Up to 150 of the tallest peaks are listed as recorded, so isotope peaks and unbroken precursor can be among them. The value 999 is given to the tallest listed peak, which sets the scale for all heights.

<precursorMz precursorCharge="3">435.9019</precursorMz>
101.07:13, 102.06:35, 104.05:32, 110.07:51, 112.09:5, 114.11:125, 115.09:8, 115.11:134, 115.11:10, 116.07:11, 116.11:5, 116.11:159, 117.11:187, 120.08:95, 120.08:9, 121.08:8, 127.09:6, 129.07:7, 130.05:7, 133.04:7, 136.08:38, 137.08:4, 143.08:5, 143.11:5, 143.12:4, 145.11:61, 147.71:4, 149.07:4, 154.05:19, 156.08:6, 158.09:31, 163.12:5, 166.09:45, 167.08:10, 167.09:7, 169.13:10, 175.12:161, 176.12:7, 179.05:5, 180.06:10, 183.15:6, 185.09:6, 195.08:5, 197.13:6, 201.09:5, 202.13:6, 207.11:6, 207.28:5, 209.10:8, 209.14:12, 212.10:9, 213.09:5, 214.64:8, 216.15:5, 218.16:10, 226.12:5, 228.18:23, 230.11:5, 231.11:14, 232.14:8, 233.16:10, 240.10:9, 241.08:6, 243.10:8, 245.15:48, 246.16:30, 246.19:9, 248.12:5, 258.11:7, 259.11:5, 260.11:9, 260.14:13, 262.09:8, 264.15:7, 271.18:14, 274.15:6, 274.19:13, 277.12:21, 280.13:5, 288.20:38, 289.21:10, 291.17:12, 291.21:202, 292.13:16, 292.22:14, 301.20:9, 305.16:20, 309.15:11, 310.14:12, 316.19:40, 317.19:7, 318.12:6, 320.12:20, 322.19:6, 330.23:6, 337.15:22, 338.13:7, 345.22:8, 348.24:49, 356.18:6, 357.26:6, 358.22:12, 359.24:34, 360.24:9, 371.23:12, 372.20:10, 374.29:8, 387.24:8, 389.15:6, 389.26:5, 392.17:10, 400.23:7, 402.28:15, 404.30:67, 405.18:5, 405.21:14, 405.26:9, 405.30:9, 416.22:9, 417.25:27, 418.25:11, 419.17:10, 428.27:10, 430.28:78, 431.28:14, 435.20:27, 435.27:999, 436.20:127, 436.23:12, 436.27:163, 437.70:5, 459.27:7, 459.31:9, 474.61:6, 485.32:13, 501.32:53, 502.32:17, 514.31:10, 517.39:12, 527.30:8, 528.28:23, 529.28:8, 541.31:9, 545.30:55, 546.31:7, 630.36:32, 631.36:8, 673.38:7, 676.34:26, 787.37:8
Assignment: [iTRAQ4plex]-TLAAEMQELR
Match confidence: high, 99%
Mods: an iTRAQ 4-plex tag on the N-terminus
Calculated mass: 1304.6880 Da
Intensity explained: 34%
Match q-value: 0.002
Source protein: Cell cycle and apoptosis regulator protein 2 (Ccar2, Q8VDP4)
Observed mass: 1304.684 Da
Order not fixed by the main ion series: T1-L2
Peak assignments: 175.12 y1 +R | 288.20 y2 +L | 417.25 y3 +E | 545.30 y4 +Q | 676.34 y5 +M | 359.24 b2 +[iTRAQ4plex]-TL | 430.28 b3 +A | 501.32 b4 +A | 630.36 b5 +E | 158.09 y1-NH3 | 271.18 y2-NH3 | 527.30 y4-H2O | 528.28 y4-NH3 | 264.15 y4-H2O(2+) | 787.37 y6-H2O | 218.16 a1 | 402.28 a3 | 389.15 EMQ internal | 101.07 imm(Q) | 102.06 imm(E) | 104.05 imm(M) | 112.09 imm(R-NH3) | 145.11 whole tag | 114.11 reporter | 115.11 reporter | 115.11 reporter | 116.11 reporter | 116.11 reporter | 117.11 reporter | 176.12 y1 isotope | 289.21 y2 isotope | 360.24 b2 isotope | 431.28 b3 isotope | 502.32 b4 isotope | 529.28 y4-NH3 isotope | 546.31 y4 isotope | 631.36 b5 isotope

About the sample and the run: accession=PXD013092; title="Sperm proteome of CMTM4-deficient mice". Organism: Mus musculus. The sample: material: sperm; itraq mix: Cmtm4 knockout and wild type. Proteins were proteolysed with trypsin. The measurements were made on Q Exactive.